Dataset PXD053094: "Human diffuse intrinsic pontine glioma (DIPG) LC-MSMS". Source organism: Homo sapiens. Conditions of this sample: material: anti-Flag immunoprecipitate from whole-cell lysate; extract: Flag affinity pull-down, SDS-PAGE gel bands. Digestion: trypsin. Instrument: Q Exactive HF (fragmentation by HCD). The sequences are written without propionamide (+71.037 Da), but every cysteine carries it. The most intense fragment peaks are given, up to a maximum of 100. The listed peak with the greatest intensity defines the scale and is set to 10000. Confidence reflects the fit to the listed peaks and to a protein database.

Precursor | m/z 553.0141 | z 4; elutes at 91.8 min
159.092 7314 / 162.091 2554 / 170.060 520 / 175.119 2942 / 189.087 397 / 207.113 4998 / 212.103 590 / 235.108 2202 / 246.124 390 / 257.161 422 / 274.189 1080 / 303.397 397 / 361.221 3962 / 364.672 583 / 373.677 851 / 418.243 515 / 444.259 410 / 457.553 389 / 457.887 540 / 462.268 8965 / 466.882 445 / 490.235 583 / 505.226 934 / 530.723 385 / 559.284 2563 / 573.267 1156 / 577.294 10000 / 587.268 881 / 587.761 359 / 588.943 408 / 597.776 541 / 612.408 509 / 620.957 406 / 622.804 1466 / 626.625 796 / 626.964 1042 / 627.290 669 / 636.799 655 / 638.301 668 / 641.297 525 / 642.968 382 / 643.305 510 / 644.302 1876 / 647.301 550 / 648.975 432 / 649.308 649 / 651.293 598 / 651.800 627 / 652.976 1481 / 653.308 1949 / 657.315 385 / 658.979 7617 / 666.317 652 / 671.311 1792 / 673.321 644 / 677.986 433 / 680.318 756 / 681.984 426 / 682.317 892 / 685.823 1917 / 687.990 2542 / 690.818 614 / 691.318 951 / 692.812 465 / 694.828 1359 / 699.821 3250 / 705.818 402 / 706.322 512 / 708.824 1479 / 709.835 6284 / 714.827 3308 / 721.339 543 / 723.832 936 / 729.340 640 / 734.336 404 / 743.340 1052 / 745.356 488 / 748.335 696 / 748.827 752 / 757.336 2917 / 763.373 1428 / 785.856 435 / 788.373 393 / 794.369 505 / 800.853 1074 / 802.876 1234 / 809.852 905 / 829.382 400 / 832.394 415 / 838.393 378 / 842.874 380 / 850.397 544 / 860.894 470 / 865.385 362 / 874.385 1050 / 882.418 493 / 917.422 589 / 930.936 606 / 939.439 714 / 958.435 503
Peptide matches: no confident match
Observed mass: 2208.027 Da